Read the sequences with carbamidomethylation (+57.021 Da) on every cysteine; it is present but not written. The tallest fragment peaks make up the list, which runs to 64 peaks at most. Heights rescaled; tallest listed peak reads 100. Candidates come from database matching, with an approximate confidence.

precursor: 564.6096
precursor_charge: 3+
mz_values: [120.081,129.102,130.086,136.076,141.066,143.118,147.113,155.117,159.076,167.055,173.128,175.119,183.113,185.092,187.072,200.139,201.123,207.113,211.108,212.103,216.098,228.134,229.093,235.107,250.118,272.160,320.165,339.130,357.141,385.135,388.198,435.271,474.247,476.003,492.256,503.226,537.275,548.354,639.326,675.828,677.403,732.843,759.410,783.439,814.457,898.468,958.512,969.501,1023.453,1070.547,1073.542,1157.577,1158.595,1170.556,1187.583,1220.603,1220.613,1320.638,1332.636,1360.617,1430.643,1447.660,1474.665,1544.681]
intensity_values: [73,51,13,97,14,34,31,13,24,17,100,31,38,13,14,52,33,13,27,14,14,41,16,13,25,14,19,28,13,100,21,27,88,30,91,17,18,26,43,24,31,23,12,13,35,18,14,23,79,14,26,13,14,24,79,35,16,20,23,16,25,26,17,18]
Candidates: {"LNNYNS(fo)GSHEIFLR": "85%"}
Formula: C74H110N22O24 | Calculated mass: 1690.8063 Da | Cleavages seen: 10 of 13 | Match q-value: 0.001
Ion assignments:
- y1, 175.119
- y3, 435.271
- y4, 548.354
- y5, 677.403
- y6, 814.457
- y8, 958.512
- y9, 1073.542
- y9++, 537.275
- y10, 1187.583
- y11++, 675.828
- y12++, 732.843
- b2, 228.134
- y10-NH3, 1170.556
- y11-H2O, 1332.636
- y12-NH3, 1447.660
- b2-NH3, 211.108
- a2, 200.139
- F immonium, 120.081
- Y immonium, 136.076

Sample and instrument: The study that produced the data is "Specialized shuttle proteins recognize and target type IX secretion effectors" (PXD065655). The sample analysed here came from Flavobacterium johnsoniae. The sample: strain: CJ1827 (streptomycin-resistant derivative of ATCC 17061); material: cell lysate; medium: Casitone Yeast Extract (CYE); extract: anti-GFP co-immunoprecipitation after DSSO cross-linking. The proteins had been digested by trypsin. The mass spectrometer used for acquisition was Q Exactive Plus. Peaks come from MaxQuant's processed lists, in which most multiply charged fragments are given as 1+.